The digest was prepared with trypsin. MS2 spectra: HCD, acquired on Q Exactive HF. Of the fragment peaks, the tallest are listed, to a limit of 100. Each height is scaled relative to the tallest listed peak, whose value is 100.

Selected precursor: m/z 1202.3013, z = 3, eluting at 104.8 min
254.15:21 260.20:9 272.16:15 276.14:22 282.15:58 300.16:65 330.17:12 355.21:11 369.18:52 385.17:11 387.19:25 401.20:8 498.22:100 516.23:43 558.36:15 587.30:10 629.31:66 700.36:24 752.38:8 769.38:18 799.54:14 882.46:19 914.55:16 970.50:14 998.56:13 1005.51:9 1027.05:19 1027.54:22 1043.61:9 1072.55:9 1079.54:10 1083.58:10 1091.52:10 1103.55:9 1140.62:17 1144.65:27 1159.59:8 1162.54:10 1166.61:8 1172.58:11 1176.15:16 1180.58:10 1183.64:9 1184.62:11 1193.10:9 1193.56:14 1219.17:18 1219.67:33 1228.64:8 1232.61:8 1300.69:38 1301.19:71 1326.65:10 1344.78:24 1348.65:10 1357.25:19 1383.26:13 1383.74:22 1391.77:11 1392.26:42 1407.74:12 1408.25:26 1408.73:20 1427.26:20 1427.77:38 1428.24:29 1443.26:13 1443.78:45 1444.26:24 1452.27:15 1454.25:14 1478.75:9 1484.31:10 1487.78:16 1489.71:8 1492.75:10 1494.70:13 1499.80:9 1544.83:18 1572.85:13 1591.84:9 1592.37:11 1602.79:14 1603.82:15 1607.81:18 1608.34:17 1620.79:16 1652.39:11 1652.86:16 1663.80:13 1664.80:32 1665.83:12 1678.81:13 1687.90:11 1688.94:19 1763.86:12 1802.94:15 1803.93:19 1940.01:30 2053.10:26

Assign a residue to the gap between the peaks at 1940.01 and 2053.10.
A residue mass of 113.08, that of leucine or isoleucine (L/I), matches the observed gap of 113.09.

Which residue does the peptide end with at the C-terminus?
Lysine, K.

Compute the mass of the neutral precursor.
A neutral mass of 3603.882 Da follows from (m/z − 1.00728) × 3.

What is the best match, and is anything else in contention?
MASVSELACIYSALILHDDEVTVTEDKINALIK
Est. probability: 90%

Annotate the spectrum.
254.15 is internal SAL-H2O, 260.20 is y2, 272.16 is internal SAL, 330.17 is internal SEL, 558.36 is y5, 799.54 is y7, 914.55 is y8, 970.50 is y17++, 1027.05 is y18++, 1043.61 is y9, 1083.58 is y19++, 1144.65 is y10, 1172.58 is b22-H2O++, 1219.17 is y22++, 1219.67 is y22++ 13C, 1300.69 is y23++, 1301.19 is y23++ 13C, 1344.78 is y12, 1357.25 is y24++, 1408.73 is y25++, 1444.26 is y26++, 1572.85 is y14, 1607.81 is b30-H2O++, 1664.80 is b31-NH3++, 1665.83 is b16, 1687.90 is y15, 1802.94 is b17, 1803.93 is b17 13C, 1940.01 is y17, 2053.10 is y18

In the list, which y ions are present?
y2, y5, y7, y8, y9, y10, y12, y14, y15, y17, y18, y19, y22, y23, y24, y25 and y26.

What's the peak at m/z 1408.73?
The peak at m/z 1408.73 is assigned to y25++, which represents the last 25 residues (CIYSALILHDDEVTVTEDKINALIK), charge 2+.

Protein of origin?
Large ribosomal subunit protein P1 (RPLP1, P05386), residues 1 to 33.

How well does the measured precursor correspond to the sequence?
Calculation gives m/z 1202.2878, hence an error of +11.2 ppm.